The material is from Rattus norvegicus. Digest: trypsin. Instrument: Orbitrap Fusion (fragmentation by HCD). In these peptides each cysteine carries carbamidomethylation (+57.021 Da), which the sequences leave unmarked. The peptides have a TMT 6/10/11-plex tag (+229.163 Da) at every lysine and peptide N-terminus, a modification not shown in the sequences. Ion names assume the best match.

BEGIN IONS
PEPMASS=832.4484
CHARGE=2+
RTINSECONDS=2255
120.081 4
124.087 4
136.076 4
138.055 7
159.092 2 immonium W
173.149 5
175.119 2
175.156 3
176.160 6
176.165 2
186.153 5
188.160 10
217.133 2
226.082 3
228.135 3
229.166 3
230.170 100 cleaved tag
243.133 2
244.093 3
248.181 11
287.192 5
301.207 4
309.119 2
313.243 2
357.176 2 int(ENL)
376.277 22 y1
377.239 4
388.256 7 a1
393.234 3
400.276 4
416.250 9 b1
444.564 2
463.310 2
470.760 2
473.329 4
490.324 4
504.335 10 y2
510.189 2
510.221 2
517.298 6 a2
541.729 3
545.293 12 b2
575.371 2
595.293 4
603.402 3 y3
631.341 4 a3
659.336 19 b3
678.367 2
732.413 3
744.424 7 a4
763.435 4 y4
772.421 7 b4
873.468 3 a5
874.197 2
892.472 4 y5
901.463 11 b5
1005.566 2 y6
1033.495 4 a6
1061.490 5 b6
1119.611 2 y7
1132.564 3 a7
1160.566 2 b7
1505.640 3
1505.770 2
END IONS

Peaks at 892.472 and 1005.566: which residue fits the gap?
Measured gap 113.094 versus residue mass 113.084: a match to leucine or isoleucine (L/I).

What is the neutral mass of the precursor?
The m/z less the proton mass (1.00728), all multiplied by 2, is 1662.882 Da.

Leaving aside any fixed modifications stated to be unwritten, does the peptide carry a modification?
No, nothing to report.

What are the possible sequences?
WENLECVQK - 99%

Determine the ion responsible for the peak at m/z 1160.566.
For m/z 1160.566, the assignment is b7: the first 7 residues (WENLECV), charge 1+.

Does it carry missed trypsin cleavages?
Zero.

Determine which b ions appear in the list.
b1, b2, b3, b4, b5, b6 and b7.